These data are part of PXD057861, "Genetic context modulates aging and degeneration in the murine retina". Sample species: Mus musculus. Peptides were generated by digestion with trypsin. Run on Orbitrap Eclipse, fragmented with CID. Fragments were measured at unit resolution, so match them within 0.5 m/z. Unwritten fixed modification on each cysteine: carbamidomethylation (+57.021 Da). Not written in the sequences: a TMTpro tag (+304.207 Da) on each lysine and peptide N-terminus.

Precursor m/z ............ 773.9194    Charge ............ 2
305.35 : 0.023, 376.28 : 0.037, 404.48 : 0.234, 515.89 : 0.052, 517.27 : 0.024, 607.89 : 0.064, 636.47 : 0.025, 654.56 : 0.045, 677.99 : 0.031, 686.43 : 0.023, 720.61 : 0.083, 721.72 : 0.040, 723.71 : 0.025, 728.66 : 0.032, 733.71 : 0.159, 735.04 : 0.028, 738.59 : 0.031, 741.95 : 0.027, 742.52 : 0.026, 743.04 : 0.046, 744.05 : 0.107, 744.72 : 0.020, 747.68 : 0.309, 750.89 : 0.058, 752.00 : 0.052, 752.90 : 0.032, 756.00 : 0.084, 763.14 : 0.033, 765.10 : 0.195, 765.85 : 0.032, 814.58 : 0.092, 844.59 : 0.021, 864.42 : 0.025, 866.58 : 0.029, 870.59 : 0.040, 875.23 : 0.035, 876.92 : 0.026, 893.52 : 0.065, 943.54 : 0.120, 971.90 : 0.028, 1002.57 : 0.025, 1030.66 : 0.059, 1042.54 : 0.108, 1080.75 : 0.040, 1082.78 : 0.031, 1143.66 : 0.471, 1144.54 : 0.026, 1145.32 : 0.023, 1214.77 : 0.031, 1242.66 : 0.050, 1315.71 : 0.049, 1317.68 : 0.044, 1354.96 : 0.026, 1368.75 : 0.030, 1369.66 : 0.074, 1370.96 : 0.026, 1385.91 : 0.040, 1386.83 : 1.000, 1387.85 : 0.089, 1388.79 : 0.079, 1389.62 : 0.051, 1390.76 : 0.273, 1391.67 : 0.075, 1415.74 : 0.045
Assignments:
517.27: y5
654.56: y6 +H
814.58: y7 +C
943.54: y8 +E
1042.54: y9 +V
1143.66: y10 +T
733.71: b4
893.52: b5 +C
1030.66: b6 +H
1214.77: b8 +IA
1354.96: b10-H2O
376.28: a1
404.48: b1 or y4
765.10: prec-H2O++
1144.54: y10 13C
Putative IDs: {"VTVECHIAGTR": "99%"}
Modifications: only the fixed ones
Chemical formula: C59[13C]7H112N18[15N]2O20S
Calculated monoisotopic mass: 1545.8258 Da
Share of listed intensity explained: 32%
Bonds covered: 7 of 10
Protein: Sodium/potassium-transporting ATPase subunit beta-3 (Atp1b3, P97370)
Protein's organism: Mus musculus